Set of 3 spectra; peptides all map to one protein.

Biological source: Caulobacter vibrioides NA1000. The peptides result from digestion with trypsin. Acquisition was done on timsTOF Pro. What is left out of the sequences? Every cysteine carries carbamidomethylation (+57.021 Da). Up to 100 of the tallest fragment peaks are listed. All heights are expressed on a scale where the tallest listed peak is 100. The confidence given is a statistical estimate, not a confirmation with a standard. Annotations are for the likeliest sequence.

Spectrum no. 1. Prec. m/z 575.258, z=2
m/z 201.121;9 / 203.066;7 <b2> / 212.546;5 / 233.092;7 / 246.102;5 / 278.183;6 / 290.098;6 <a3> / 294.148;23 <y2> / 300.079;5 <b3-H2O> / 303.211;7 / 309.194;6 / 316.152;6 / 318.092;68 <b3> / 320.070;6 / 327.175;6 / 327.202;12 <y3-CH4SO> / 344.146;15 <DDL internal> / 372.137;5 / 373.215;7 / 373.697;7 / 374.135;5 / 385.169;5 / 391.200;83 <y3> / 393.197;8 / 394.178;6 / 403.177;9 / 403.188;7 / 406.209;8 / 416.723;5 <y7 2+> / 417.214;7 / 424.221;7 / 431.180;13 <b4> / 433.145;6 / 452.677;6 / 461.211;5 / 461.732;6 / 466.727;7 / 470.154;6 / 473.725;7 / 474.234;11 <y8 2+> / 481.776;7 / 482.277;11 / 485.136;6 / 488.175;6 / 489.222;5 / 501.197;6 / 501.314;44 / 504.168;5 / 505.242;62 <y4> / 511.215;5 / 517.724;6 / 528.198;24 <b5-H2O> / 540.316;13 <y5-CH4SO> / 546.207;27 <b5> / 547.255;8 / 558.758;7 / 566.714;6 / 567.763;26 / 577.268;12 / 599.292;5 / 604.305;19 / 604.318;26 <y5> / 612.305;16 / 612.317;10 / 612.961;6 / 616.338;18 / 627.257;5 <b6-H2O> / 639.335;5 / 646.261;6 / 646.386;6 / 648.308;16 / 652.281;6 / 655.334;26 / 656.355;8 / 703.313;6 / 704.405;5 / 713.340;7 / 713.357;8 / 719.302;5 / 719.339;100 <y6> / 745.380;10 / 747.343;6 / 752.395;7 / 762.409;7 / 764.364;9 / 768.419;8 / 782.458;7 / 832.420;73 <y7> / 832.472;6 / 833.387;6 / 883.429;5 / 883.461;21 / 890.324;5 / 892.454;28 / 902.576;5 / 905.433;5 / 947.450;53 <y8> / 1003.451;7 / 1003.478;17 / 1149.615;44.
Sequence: SDDLDVNPM(+15.99)K (99%)

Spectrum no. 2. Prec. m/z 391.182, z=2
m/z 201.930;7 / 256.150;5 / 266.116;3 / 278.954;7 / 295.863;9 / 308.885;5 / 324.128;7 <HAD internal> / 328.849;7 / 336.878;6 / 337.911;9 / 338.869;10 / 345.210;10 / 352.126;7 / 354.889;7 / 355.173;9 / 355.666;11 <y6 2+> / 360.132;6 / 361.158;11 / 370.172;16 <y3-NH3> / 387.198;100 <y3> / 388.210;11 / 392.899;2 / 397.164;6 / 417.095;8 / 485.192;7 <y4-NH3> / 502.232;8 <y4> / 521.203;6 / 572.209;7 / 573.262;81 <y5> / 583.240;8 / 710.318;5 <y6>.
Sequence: AHADPDR (99%)

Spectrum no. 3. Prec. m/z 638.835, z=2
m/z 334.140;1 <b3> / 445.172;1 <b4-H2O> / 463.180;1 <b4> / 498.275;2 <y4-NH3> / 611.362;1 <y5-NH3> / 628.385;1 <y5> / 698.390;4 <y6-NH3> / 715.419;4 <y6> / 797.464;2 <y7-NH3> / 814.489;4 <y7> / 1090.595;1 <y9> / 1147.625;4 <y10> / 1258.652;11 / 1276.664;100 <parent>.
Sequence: EGFEVSISRPR (99%)

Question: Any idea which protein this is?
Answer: Large ribosomal subunit assembly factor BipA (bipA, A0A0H3C6J8).

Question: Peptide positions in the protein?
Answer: AHADPDR (135-141), EGFEVSISRPR (382-392), SDDLDVNPMK (536-545).

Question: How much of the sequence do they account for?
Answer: Residues covered: 28; residues in the protein: 610; coverage: 5%.